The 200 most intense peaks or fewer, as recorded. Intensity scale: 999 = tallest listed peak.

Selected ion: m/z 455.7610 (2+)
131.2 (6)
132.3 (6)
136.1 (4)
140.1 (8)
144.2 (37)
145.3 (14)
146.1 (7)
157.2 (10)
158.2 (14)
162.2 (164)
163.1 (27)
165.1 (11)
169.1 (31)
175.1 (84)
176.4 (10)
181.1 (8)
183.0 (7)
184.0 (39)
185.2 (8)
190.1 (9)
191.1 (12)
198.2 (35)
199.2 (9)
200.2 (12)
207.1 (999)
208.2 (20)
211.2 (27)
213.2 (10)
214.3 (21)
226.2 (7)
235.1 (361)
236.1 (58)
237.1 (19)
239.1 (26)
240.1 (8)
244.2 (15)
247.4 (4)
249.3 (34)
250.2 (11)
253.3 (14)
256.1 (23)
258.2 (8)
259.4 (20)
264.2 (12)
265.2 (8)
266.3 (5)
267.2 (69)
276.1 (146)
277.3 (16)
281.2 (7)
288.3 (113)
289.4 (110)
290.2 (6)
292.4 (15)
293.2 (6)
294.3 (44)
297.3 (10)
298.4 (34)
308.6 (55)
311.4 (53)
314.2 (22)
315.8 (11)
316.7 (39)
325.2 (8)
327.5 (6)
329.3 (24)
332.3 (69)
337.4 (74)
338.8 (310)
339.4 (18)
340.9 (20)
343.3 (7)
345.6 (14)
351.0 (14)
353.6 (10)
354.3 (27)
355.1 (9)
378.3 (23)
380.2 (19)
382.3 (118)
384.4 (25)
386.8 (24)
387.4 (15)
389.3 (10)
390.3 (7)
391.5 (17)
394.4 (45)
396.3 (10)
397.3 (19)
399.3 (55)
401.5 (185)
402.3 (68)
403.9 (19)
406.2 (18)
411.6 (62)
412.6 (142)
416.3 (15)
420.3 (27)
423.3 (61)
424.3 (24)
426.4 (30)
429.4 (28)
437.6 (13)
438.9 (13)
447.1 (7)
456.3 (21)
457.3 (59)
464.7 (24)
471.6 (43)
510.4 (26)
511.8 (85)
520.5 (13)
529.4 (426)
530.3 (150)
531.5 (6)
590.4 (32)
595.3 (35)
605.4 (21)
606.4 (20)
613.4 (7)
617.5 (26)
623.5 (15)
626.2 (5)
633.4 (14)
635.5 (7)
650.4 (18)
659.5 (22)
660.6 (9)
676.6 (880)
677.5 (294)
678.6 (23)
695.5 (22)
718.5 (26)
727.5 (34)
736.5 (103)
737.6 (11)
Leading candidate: SFFQLLR - 99%
Precursor mass error: +0.2 ppm
Share of listed intensity explained: 61%
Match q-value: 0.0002
Precursor neutral mass: 909.507 Da
Peaks accounted for:
175.1: y1
207.1: a2
235.1: b2
288.3: y2
338.8: y5^2
354.3: a3
382.3: b3
384.4: y3-17
401.5: y3
402.3: y3+i
412.6: y6^2
510.4: b4
529.4: y4
530.3: y4+i
605.4: b5-18
659.5: y5-17
660.6: y5-17+i
676.6: y5
677.5: y5+i
718.5: b6-18
736.5: b6
737.6: b6+i

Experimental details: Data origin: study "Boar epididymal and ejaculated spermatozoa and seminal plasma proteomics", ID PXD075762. The sample was obtained from Sus scrofa domesticus. Sample details: strain: Pietrain; material: epididymal spermatozoa; health: mature fertile; fraction: gel band 19; extract: SDS extraction, SDS-PAGE in-gel tryptic digest. Protease for the digest: trypsin. Instrument = LTQ Orbitrap Velos; fragmentation = CID. MS2 resolution: low (0.5 m/z tolerance).